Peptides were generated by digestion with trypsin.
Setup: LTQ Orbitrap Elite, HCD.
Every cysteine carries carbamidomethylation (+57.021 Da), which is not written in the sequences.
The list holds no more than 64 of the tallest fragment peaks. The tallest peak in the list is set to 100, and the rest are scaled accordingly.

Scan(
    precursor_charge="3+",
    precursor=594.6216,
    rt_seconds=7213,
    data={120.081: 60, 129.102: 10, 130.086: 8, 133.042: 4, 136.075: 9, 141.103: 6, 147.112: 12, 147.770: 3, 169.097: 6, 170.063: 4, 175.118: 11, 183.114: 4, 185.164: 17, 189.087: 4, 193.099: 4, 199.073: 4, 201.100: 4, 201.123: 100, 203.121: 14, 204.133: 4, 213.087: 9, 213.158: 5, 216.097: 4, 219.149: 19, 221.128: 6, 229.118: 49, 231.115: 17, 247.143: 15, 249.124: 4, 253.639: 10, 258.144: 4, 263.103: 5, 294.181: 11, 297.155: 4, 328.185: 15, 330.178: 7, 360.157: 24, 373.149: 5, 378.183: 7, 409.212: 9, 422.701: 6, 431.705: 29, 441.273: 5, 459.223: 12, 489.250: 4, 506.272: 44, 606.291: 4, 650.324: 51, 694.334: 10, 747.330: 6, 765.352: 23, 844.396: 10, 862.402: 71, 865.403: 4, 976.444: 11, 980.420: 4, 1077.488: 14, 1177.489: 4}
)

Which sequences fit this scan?
DLMVFVTNPDGSPAYR (99%)

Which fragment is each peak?
175.118 y1, 409.212 y3, 506.272 y4, 253.639 y4++, 297.155 y5++, 650.324 y6, 765.352 y7, 862.402 y8, 431.705 y8++, 976.444 y9, 1077.488 y10, 229.118 b2, 360.157 b3, 459.223 b4, 606.291 b5, 489.250 y4-NH3, 747.330 y7-H2O, 844.396 y8-H2O, 422.701 y8-H2O++, 201.123 a2, 141.103 internal-PA-CO, 169.097 internal-PA, 203.121 internal-MV-CO, 213.087 internal-PD, 216.097 internal-TN, 219.149 internal-VF-CO, 231.115 internal-MV, 247.143 internal-VF, 378.183 internal-MVF, 120.081 imm(F), 136.075 imm(Y)

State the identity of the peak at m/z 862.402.
That's y8 at m/z 862.402, in other words the last 8 residues (PDGSPAYR), charge 1+.

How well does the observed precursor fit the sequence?
Error in ppm: -1.4 (calculated m/z 594.6224).

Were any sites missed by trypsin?
Missed sites: 0.

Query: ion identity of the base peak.
The signal at m/z 201.123 is annotated a2: the first 2 residues (DL), charge 1+, minus CO.